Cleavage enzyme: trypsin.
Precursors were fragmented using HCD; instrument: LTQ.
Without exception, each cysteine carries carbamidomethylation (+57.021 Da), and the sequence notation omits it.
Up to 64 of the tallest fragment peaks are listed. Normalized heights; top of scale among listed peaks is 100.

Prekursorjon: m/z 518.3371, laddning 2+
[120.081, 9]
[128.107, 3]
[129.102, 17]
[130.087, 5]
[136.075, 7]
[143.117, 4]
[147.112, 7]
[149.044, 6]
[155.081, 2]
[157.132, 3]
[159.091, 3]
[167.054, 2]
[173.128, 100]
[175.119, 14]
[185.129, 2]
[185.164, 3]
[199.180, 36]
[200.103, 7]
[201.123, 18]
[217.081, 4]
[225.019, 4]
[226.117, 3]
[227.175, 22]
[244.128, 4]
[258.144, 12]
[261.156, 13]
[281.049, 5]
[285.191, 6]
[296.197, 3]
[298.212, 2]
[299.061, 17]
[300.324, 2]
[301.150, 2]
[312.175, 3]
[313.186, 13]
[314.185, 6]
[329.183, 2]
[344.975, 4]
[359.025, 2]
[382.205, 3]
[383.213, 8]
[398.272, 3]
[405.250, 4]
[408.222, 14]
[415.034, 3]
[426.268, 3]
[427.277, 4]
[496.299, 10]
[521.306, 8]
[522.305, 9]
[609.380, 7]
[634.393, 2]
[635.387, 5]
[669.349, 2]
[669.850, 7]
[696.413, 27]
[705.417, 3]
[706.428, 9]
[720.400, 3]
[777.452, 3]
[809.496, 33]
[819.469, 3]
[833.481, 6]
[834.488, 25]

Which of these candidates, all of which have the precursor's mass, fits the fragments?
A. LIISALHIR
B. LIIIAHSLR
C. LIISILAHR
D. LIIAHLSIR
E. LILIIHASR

Answer: C
How many b and y ions does each candidate match? 6 for A, 5 for B, 9 for C, 5 for D and 5 for E.

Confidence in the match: 99%
Peak assignments: 199.180 -> a2+, 809.496 -> y7+, 696.413 -> y6+, 227.175 -> b2+, 175.119 -> y1+, 496.299 -> y4+, 383.213 -> y3+, 609.380 -> y5+, 405.250 -> y7++, 312.175 -> y2+, 298.212 -> ILA internal
Likely co-fragmented peptide: SLGAAIIFNK/2 at m/z 517.31, with 147.112 -> y1+, 201.123 -> b2+, 258.144 -> b3+, 261.156 -> y2+, 329.183 -> b4+, 408.222 -> y3+, 521.306 -> y4+, 634.393 -> y5+, 833.481 -> y8+